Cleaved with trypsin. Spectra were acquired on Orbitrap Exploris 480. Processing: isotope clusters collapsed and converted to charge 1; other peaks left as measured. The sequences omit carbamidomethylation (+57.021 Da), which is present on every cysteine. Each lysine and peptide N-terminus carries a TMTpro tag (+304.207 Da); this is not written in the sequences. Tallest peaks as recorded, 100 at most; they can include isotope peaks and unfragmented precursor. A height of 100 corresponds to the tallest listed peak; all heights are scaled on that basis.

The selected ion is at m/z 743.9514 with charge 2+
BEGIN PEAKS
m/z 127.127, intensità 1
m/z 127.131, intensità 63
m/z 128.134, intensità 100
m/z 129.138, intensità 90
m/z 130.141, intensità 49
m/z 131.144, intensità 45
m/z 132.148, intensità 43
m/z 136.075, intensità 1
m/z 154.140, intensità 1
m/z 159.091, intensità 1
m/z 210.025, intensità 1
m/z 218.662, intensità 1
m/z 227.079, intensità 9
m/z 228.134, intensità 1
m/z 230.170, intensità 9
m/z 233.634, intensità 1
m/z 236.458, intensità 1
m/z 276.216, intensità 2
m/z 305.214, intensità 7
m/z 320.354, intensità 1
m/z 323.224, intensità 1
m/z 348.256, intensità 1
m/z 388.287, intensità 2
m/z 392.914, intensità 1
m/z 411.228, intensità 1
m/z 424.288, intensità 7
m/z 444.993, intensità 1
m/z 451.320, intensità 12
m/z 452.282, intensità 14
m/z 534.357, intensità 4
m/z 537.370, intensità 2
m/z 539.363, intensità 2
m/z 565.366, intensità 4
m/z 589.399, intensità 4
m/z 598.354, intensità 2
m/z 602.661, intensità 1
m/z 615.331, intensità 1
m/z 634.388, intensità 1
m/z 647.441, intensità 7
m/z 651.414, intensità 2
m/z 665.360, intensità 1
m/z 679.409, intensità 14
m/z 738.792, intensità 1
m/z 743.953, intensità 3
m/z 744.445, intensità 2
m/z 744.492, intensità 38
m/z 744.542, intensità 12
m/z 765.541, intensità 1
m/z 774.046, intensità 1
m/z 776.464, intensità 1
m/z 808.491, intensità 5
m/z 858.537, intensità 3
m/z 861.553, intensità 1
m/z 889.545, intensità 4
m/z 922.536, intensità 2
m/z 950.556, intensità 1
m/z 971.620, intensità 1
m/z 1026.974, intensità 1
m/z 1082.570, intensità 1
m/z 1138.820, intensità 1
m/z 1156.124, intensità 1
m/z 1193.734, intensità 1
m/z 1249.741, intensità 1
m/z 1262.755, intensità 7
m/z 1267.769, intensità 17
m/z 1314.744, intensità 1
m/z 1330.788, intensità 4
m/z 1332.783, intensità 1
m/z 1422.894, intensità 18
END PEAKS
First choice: FINPLM[Oxidation]K
Probability correct: 99%
Modifications: oxidation on M6; Calculated mass: 1485.8875 Da; Intensity explained: 83%; Bond coverage: 6 of 6; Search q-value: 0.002; Precursor neutral mass: 1485.888 Da; Order not fixed by the main ion series: none
Fragment ions: 127.127 = tag reporter; 127.131 = tag reporter; 128.134 = tag reporter; 129.138 = tag reporter; 130.141 = tag reporter; 131.144 = tag reporter; 132.148 = tag reporter; 305.214 = tag ion; 424.288 = a1; 451.320 = y1; 452.282 = b1; 534.357 = y2-CH4SO; 537.370 = a2; 565.366 = b2; 598.354 = y2; 647.441 = y3-CH4SO; 651.414 = a3; 679.409 = b3; 743.953 = parent²⁺; 744.492 = y4-CH4SO; 776.464 = b4; 808.491 = y4; 858.537 = y5-CH4SO; 861.553 = a5; 889.545 = b5; 922.536 = y5; 971.620 = y6-CH4SO